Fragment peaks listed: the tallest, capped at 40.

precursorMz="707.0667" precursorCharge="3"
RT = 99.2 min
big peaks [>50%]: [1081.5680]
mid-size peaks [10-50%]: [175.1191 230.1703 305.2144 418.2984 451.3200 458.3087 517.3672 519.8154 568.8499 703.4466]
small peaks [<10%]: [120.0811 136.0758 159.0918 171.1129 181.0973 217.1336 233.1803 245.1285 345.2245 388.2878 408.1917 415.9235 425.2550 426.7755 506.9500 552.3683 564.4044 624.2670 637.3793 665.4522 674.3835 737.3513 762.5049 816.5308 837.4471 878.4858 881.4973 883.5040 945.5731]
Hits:
1. [TMTpro]-K[TMTpro]WDPFYSEILGR, probability 99%
Formula: C88[13C]14H153N19[15N]4O25
Monoisotopic mass: 2118.1759 Da
Precursor mass error: +1.1 ppm
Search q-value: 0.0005
Neutral mass: 2118.178 Da
Order not shown by the fragments: K1-D3, P4-F5, S7-E8, L10-G11
Matched peaks:
- y1, 175.1191
- y3, 345.2245
- y4, 458.3087
- y6, 674.3835
- y7, 837.4471
- y9, 1081.5680
- b3++, 519.8154
- int(PFY), 408.1917
- int(PFYSE), 624.2670
- int(PFYSEI), 737.3513
- immonium F, 120.0811
- immonium Y, 136.0758
- immonium W, 159.0918
- whole tag, 305.2144

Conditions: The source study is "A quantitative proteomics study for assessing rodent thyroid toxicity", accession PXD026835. Taxonomy: Rattus norvegicus. Recorded for this sample: strain: Wistar (RjHan:WI), male; material: liver; fraction: 1. Peptides were generated by digestion with trypsin. Recorded with HCD fragmentation (instrument: Q Exactive HF).